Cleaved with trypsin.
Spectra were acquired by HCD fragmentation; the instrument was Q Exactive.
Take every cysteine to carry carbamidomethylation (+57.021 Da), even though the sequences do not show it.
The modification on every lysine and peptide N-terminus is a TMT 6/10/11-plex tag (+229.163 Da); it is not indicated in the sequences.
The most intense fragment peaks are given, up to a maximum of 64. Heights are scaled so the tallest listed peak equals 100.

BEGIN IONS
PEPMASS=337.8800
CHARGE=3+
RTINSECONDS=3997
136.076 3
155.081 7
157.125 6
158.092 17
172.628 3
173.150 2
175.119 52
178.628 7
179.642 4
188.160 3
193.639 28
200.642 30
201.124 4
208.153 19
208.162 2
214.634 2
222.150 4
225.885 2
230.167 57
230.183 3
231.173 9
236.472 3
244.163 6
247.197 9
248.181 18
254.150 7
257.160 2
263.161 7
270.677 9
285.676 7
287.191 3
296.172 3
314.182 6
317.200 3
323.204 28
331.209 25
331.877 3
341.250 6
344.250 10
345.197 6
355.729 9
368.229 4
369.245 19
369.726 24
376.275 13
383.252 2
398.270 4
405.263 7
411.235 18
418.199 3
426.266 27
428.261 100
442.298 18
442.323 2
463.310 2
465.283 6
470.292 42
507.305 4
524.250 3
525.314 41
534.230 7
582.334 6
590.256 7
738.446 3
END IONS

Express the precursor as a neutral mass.
1010.618 Da = 3 × (m/z − 1.00728).

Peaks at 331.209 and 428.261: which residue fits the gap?
It works out to 97.052, which fits proline (P) (residue mass 97.053).

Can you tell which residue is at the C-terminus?
Arginine, R.

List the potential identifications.
1. RTPPGVR	0.99

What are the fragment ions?
175.119: y1
331.209: y3
428.261: y4
214.634: y4++
525.314: y5
263.161: y5++
193.639: b1++
244.163: b2++
738.446: b5
369.726: b5++
158.092: y1-NH3
257.160: y2-NH3
314.182: y3-NH3
411.235: y4-NH3
470.292: b2-NH3
331.877: precursor-H2O+++
155.081: int. PG
254.150: int. PGV

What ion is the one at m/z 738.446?
The peak at m/z 738.446 is the ion b5, which here means the first 5 residues (RTPPG), charge 1+.

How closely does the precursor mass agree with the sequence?
Compared with the calculated m/z (337.8802), the error amounts to -0.6 ppm.